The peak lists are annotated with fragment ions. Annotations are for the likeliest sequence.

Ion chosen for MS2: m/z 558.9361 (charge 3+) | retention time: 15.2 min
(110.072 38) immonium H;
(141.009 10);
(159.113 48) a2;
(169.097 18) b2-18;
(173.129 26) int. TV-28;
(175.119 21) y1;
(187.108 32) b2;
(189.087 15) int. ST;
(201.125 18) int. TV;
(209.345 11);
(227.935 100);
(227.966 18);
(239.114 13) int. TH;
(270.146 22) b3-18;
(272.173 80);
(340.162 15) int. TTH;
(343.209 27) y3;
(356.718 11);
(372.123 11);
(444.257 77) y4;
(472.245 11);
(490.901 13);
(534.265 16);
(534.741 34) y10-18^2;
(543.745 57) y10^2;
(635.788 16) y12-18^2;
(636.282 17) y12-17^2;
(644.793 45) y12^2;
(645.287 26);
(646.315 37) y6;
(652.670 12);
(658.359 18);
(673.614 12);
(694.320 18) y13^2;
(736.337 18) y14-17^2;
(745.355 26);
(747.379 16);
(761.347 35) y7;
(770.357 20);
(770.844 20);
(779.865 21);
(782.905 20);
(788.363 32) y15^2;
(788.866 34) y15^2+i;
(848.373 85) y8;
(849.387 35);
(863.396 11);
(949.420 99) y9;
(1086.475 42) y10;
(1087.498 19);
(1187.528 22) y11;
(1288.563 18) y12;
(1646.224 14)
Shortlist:
#1 VSTVTTHTSDSDTPAR, very high
Precursor error: +0.5 ppm; Share of listed intensity explained: 64%; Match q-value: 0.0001; Protein's organism: Heterocephalus glaber; Precursor neutral mass: 1673.786 Da

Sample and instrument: Species listed for the study: Mus musculus and Heterocephalus glaber. Experimental condition: extract: in-gel tryptic digest. Proteins were proteolysed with trypsin. Tandem mass spectra were obtained on Orbitrap Exploris 480 by means of HCD fragmentation.